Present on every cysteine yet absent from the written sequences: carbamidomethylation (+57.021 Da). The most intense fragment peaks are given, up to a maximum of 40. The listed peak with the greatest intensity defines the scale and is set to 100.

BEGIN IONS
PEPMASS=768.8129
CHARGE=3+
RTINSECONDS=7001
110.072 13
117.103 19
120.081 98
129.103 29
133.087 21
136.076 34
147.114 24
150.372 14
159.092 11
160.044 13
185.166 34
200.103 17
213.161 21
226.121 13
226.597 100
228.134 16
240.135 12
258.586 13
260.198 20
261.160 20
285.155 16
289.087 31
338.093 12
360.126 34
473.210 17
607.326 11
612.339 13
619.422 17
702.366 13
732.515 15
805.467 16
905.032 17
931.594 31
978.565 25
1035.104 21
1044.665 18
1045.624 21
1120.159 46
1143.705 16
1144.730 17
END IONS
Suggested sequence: VQGLLFFLGSVVLAQIFLVLK
How sure: 90%
PTMs: none
Molecular formula: C115H186N24O25
Theoretical neutral mass: 2303.4021 Da
Matched intensity: 31%
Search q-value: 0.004
Observed mass: 2303.417 Da
Assigned peaks:
- 120.08: immonium F
- 129.10: y1-H2O
- 147.11: y1
- 228.13: b2
- 260.20: y2
- 285.16: b3
- 619.42: y5
- 732.52: y6
- 805.47: b7
- 931.59: y8
- 1044.67: y9

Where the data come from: The biological source of the sample is Arabidopsis thaliana. Conditions of this sample: strain: Col-0; genotype: wild type; treatment: 15N metabolic labelling. The protease used was trypsin. Note that the data were acquired on Orbitrap Exploris 240 with HCD fragmentation.